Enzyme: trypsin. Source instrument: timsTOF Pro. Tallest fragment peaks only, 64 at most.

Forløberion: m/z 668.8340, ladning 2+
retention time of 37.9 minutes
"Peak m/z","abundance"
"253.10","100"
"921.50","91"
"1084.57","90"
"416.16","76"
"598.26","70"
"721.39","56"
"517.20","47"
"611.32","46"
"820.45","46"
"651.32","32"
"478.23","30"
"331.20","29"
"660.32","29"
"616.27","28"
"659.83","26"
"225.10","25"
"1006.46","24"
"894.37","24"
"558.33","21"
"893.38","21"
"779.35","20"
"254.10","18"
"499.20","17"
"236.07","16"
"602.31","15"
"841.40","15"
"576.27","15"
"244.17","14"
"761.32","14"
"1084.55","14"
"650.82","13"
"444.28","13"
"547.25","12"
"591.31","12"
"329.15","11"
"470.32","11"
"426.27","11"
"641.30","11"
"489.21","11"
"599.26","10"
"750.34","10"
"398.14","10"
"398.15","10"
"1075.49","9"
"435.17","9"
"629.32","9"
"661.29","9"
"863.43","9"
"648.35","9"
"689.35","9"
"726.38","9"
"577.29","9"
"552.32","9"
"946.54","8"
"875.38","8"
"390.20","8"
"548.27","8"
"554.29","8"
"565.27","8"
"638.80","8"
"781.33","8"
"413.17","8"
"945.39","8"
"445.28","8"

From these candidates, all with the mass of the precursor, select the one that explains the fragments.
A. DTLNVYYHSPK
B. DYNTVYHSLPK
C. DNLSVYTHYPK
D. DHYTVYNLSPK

Option D.

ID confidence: almost certain
Assigned peaks:
mz,ion
244.17,y(2)
331.20,y(3)
444.28,y(4)
558.33,y(5)
721.39,y(6)
820.45,y(7)
921.50,y(8)
1084.57,y(9)
611.32,y(10)²⁺
253.10,b(2)
416.16,b(3)
517.20,b(4)
616.27,b(5)
779.35,b(6)
893.38,b(7)
1006.46,b(8)
547.25,b(9)²⁺
426.27,y(4)-H2O
602.31,y(10)-H2O²⁺
398.14,b(3)-H2O
499.20,b(4)-H2O
598.26,b(5)-H2O
761.32,b(6)-H2O
875.38,b(7)-H2O
1075.49,b(9)-H2O
225.10,a(2)
489.21,a(4)
659.83,p-H2O²⁺
660.32,p-NH3²⁺
478.23,internal TVYN
894.37,b(7) iso1